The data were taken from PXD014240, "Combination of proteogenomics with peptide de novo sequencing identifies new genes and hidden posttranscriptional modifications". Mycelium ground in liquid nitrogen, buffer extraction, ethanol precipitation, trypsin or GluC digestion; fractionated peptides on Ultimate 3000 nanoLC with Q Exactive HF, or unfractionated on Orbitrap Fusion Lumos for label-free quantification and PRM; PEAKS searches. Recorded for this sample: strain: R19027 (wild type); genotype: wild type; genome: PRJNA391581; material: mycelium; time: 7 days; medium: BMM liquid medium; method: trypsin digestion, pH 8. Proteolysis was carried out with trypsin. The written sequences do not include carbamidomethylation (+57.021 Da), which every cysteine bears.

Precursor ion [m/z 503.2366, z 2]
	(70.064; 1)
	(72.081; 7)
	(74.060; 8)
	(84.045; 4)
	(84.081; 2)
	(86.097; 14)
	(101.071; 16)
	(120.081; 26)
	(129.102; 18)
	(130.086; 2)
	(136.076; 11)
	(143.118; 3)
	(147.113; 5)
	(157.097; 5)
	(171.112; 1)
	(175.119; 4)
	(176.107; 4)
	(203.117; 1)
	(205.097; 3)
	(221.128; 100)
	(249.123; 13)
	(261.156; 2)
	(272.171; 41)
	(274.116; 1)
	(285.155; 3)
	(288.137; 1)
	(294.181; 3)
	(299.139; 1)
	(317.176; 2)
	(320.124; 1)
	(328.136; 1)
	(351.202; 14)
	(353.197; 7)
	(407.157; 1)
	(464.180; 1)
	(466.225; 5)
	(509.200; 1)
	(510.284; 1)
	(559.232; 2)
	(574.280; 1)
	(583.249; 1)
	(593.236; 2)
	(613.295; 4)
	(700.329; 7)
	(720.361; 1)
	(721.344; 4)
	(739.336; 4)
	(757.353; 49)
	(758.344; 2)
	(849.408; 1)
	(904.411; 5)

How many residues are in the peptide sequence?
9 amino acid residues.

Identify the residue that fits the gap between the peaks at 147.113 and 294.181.
The gap comes to 147.068. The residue that fits is phenylalanine (F), residue mass 147.068.

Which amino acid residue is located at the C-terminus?
It is lysine (K).

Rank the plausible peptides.
TFGSFDGFK
Reliability: 99%
Next best: none found

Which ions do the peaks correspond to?
a2 = 221.128 | y7 = 757.353 | immonium F = 120.081 | y1-H2O = 129.102 | y3 = 351.202 | b2 = 249.123 | a1 = 74.060 | y6 = 700.329 | y1 = 147.113 | y8 = 904.411 | y4 = 466.225 | y5 = 613.295 | y7-H2O = 739.336 | int. FG = 205.097 | y2 = 294.181 | y1-NH3 = 130.086 | immonium K-NH3 = 84.081 | int. FDG = 320.124 | int. GSFD = 407.157 | b3-H2O = 288.137

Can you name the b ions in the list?
b2.

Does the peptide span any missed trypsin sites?
None present.

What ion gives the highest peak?
The signal at m/z 221.128 corresponds to a2, namely the first 2 residues (TF), charge 1+, minus CO.

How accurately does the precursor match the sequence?
The m/z calculates to 503.2374, so the error is -1.7 ppm.